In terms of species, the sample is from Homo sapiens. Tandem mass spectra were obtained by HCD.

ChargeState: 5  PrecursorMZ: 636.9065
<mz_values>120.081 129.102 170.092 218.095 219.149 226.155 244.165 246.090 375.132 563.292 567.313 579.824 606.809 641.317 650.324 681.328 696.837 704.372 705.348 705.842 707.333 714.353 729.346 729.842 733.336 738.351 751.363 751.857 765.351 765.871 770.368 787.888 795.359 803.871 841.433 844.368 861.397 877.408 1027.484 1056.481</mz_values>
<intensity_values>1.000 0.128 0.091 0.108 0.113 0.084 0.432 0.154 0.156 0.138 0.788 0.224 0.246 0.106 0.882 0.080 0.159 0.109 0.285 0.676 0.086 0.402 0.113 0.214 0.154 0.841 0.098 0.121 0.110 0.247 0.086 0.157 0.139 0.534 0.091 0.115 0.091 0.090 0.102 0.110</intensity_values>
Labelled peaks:
120.081,imm. F
129.102,y1-H2O
218.095,int NM-CO
226.155,y2-H2O
244.165,y2
246.090,int NM
375.132,int NEM
563.292,y10^2
567.313,y5
606.809,y11^2
641.317,y12-H2O^2
650.324,y12^2
681.328,b11^2
704.372,y6
705.348,y13-H2O^2
705.842,y13-NH3^2
714.353,y13^2
729.346,b12-H2O^2
729.842,b12-NH3^2
738.351,b12^2
787.888,y14^2
795.359,b13-NH3^2
803.871,b13^2
841.433,y7
877.408,b14^2
Suggested sequence: INEMKRLEEMSNMFQSSGVQHHPPEPK - 0.90
Mods: none
Molecular formula: C135H214N40O43S3
Explained intensity: 81%
Cleavages seen: 11 of 26
Protein's organism: Homo sapiens
Observed mass: 3179.496 Da
Residues whose order the peaks leave open: I1-S11, G18-Q20, P23-E25, P26-K27